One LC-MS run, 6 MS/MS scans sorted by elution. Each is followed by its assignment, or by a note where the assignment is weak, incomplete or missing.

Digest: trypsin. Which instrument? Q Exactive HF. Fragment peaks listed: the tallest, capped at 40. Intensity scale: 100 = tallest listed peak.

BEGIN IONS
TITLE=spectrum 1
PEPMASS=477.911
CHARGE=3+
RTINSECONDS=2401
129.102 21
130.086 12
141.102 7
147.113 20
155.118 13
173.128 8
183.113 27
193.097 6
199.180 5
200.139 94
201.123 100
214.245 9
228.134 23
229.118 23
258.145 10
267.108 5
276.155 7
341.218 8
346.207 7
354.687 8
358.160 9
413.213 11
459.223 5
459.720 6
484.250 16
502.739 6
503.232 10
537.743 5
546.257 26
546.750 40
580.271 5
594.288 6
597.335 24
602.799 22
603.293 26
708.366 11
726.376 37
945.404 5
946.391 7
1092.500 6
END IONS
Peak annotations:
147.113,y1
346.207,y3
459.223,y8^2+
502.739,y9^2+
546.257,y10^2+
602.799,y11^2+
228.134,b2
341.218,b3
129.102,y1-H2O
130.086,y1-NH3
258.145,y2-NH3
537.743,y10-NH3^2+
594.288,y11-NH3^2+
200.139,a2
Sequence: NLLSSANRDN[Deamidated]AQK - about even, 45% or NLLSSAN[Deamidated]RDNAQK - less likely, 30% or NLLSSANRDNAQ[Deamidated]K - less likely, 25%
Measured neutral mass: 1430.711 Da

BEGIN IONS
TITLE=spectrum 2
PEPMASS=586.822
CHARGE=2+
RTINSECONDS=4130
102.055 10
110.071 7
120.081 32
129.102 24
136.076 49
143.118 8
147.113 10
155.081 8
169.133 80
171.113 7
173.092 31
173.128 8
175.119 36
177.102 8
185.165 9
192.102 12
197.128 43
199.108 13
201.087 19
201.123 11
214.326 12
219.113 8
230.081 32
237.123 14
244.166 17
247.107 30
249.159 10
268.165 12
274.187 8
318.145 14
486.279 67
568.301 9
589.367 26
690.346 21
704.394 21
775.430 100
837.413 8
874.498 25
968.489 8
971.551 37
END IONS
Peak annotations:
175.119,y1
589.367,y5
704.394,y6
775.430,y7
874.498,y8
971.551,y9
486.279,y9^2+
201.087,b2
173.092,a2
143.118,int. VA-CO
169.133,int. PV-CO
171.113,int. VA
173.128,int. SL-CO
197.128,int. PV
201.123,int. SL
268.165,int. PVA
102.055,Imm-E
Sequence: AEPVADTSLLR picked at isotope +1 - almost certain, 99%
Measured neutral mass: 1171.629 Da (M+1 peak) | Order taken from the database: A1-E2, T7-L10

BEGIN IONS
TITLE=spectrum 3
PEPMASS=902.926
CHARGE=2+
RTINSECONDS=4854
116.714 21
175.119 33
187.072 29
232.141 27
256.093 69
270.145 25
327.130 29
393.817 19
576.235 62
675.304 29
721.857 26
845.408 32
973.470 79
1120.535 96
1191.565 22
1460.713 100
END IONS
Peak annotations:
175.119,y1
232.141,y2
576.235,y6
675.304,y7
845.408,y9
973.470,y11
1120.535,y12
1191.565,y13
1460.713,y16
187.072,b2
721.857,y16-H2O^2+
256.093,b3-H2O
327.130,b4-H2O
270.145,int. PAT
Sequence: GESAPATAFGAAVVGGDN[Deamidated]GR - almost certain, 98%
Measured neutral mass: 1803.837 Da | Order taken from the database: G1-E2, S3-A4, P5-T7, G10-A11, A12-V13, G15-N18

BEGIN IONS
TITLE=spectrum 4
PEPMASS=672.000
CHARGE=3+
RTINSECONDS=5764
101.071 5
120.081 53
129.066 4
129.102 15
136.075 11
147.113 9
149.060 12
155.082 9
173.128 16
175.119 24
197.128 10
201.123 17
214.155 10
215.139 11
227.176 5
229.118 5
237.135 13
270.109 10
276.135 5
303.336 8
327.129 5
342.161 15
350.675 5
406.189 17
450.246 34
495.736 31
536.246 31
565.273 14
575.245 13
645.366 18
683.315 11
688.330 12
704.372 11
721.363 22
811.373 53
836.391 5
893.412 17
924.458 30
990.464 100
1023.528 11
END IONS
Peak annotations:
175.119,y1
450.246,y4
565.273,y5
721.363,y7
836.391,y8
893.412,y9
990.464,y10
495.736,y10^2+
237.135,b2
536.246,b5
683.315,b6
342.161,b6^2+
811.373,b7
406.189,b7^2+
924.458,b8
1023.528,b9
155.082,int. PG
197.128,int. VP
270.109,int. PGD
276.135,int. FQ
327.129,int. PGDG
575.245,int. PSDFQ
688.330,int. PSDFQL
101.071,Imm-Q
120.081,Imm-F
Sequence: HVPSDFQLVPGDGVDGFAR picked at isotope +1 - almost certain, 99%
Measured neutral mass: 2012.978 Da (M+1 peak) | Order taken from the database: H1-V2, P3-D5, G13-V14, G16-A18

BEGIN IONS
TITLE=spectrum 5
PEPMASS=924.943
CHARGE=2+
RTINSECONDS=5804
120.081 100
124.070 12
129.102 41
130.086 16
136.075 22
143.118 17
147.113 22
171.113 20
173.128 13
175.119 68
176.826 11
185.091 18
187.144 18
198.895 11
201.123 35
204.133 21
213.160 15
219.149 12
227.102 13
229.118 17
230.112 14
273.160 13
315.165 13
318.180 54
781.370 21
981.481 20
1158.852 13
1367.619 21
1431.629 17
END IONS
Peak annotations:
147.113,y1
204.133,y2
781.370,y7
981.481,y9
1431.629,y13
171.113,b2
318.180,b3
129.102,y1-H2O
130.086,y1-NH3
315.165,y3-H2O
143.118,a2
173.128,int. VT-CO
201.123,int. VT
229.118,int. VE
120.081,Imm-F
136.075,Imm-Y
Sequence: IGFVTDM[Oxidation]SSLYADVEGK picked at isotope +1 - highly likely, 90%
Measured neutral mass: 1847.871 Da (M+1 peak) | Order taken from the database: I1-G2, T5-S8, S9-L10, Y11-E15

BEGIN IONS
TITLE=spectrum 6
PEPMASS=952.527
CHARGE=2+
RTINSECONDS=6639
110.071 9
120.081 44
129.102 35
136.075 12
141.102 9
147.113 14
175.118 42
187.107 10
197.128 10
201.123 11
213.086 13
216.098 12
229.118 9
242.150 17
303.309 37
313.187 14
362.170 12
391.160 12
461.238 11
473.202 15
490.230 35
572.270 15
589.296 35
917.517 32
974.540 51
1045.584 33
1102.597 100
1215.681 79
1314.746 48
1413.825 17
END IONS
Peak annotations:
175.118,y1
917.517,y9
974.540,y10
1045.584,y11
1102.597,y12
1215.681,y13
1314.746,y14
1413.825,y15
391.160,b3
490.230,b4
589.296,b5
473.202,b4-NH3
572.270,b5-NH3
242.150,int. IGA
362.170,int. FDV
461.238,int. FDVV
120.081,Imm-F
136.075,Imm-Y
Sequence: QFDVVVIGAGPGGYIAAIR picked at isotope +1 - almost certain, 99%
Measured neutral mass: 1903.039 Da (M+1 peak) | Order taken from the database: Q1-D3, P11-I18